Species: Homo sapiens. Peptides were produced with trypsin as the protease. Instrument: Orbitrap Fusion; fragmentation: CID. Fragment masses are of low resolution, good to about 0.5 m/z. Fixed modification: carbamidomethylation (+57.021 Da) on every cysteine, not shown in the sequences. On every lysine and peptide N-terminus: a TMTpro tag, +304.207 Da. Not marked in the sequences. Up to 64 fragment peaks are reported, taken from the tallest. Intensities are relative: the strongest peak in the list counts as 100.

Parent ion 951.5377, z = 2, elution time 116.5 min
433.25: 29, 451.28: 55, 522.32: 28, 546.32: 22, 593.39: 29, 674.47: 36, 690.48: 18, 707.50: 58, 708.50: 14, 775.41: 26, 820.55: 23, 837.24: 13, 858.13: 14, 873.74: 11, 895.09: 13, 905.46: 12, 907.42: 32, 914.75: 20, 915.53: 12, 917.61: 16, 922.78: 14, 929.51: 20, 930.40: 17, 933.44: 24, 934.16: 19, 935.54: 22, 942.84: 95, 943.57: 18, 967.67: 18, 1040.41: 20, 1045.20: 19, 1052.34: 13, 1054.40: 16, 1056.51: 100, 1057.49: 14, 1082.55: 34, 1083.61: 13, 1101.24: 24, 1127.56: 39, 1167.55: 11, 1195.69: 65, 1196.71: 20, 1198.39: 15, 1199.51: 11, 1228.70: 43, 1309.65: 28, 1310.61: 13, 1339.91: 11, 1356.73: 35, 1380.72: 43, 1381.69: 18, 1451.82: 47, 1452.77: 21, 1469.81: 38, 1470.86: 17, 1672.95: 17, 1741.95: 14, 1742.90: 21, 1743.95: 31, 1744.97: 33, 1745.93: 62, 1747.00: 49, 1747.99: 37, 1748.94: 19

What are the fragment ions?
433.25 b1, 451.28 y1, 522.32 y2, 546.32 b2, 593.39 y3, 674.47 b3, 690.48 y4-NH3, 707.50 y4, 708.50 y4 isotope, 775.41 b4, 820.55 y5, 935.54 b5, 942.84 parent-H2O++, 967.67 y6, 1082.55 b6, 1083.61 b6 isotope, 1127.56 y7, 1195.69 b7, 1196.71 b7 isotope, 1228.70 y8, 1309.65 b8, 1310.61 b8 isotope, 1356.73 y9, 1380.72 b9, 1381.69 b9 isotope, 1451.82 b10, 1469.81 y10, 1470.86 y10 isotope

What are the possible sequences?
QLQTCFINAAK 99%

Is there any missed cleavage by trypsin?
No missed cleavages.

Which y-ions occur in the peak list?
y1, y2, y3, y4, y5, y6, y7, y8, y9 and y10.